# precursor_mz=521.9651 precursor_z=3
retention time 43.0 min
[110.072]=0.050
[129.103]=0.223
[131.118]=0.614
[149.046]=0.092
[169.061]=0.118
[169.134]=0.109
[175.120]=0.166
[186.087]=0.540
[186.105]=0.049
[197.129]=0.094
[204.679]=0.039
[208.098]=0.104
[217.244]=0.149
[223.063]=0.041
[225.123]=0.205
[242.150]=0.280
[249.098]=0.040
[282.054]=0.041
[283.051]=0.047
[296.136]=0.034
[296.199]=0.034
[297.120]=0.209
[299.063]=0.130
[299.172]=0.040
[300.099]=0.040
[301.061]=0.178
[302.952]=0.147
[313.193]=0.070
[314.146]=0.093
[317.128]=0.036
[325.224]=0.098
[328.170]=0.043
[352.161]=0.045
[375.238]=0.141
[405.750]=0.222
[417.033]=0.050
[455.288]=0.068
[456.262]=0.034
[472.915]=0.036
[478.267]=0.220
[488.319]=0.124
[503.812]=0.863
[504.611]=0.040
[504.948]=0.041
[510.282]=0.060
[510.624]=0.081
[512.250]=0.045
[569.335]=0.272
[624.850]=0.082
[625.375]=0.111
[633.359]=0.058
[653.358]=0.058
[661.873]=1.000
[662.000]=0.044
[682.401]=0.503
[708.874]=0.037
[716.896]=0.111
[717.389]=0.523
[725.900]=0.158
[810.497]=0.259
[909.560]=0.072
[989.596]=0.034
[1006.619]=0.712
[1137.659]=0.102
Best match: LQGQMPVKGHISIR
Confidence: confident, 99%
Modified residues: none
Chemical formula: C68H118N22O18S
Monoisotopic mass: 1562.8715 Da
Mass error: +1.2 ppm
Bonds covered: 12 of 13
Source protein: Histone acetyltransferase KAT6A (KAT6A, Q92794)
Neutral mass: 1562.873 Da
Order not fixed by the main ion series: S12-I13
Matched peaks: 175.120 (y(1) +R), 375.238 (y(3) +SI), 488.319 (y(4) +I), 625.375 (y(5) +H), 313.193 (y(5)^2+), 682.401 (y(6) +G), 810.497 (y(7) +K), 405.750 (y(7)^2+), 909.560 (y(8) +V), 455.288 (y(8)^2+), 1006.619 (y(9) +P), 503.812 (y(9)^2+), 1137.659 (y(10) +M), 569.335 (y(10)^2+), 633.359 (y(11)^2+ +Q), 661.873 (y(12)^2+ +G), 725.900 (y(13)^2+ +Q), 242.150 (b(2) +LQ), 299.172 (b(3) +G), 989.596 (y(9)-NH3), 624.850 (y(11)-NH3^2+), 653.358 (y(12)-NH3^2+), 716.896 (y(13)-H2O^2+), 717.389 (y(13)-NH3^2+), 225.123 (b(2)-NH3), 169.134 (int(PV-CO)), 186.087 (int(QG)), 197.129 (int(PV)), 314.146 (int(QGQ)), 317.128 (int(GQM)), 325.224 (int(PVK)), 328.170 (int(MPV)), 456.262 (int(MPVK)), 110.072 (H immonium)

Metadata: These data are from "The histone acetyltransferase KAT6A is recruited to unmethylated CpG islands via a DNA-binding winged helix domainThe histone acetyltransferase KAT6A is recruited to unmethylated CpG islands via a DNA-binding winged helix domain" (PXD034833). Sample origin: Homo sapiens. For digestion, trypsin was used. The instrument in this experiment was Q Exactive HF; ions were fragmented by HCD.